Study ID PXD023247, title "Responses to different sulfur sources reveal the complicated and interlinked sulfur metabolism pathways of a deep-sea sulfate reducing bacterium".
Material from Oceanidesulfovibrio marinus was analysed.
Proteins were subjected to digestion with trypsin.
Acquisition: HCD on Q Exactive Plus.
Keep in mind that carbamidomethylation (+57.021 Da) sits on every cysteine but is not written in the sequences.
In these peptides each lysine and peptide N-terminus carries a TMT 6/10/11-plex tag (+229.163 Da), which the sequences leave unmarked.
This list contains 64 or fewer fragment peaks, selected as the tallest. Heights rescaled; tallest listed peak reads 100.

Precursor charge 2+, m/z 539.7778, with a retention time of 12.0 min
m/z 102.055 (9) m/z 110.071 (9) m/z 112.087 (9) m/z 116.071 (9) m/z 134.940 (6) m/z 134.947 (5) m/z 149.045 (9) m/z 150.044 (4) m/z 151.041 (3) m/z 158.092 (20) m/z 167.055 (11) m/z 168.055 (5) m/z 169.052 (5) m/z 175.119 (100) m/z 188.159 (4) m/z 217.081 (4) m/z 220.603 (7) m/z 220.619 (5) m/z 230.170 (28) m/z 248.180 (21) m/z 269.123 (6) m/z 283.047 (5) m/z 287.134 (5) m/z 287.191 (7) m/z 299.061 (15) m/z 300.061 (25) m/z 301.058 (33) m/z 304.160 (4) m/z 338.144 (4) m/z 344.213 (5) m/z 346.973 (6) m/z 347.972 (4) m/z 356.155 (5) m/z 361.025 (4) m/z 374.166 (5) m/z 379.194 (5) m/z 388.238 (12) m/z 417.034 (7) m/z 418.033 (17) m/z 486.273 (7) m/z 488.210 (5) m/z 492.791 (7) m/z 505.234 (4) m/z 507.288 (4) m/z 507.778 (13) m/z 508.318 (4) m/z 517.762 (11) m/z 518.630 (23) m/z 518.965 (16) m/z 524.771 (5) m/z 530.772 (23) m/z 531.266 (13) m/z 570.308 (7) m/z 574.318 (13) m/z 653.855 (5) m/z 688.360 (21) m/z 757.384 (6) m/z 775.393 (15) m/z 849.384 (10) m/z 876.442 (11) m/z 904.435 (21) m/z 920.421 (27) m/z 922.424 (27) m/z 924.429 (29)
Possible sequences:
* GTWNSER (99%)
Modified residues: only the fixed ones | Mass error: +0.4 ppm | Cleavages seen: 6 of 6 | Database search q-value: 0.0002 | Precursor neutral mass: 1077.541 Da
Assigned peaks: 102.055 imm(E), 112.087 imm(R-NH3), 158.092 y1-NH3, 175.119 y1, 230.170 intact tag, 287.134 y2-NH3, 287.191 b1, 304.160 y2, 374.166 y3-NH3, 388.238 b2, 488.210 y4-NH3, 505.234 y4, 530.772 parent-H2O^2, 531.266 parent-NH3^2, 574.318 b3, 688.360 b4, 757.384 b5-H2O, 775.393 b5, 876.442 a6, 904.435 b6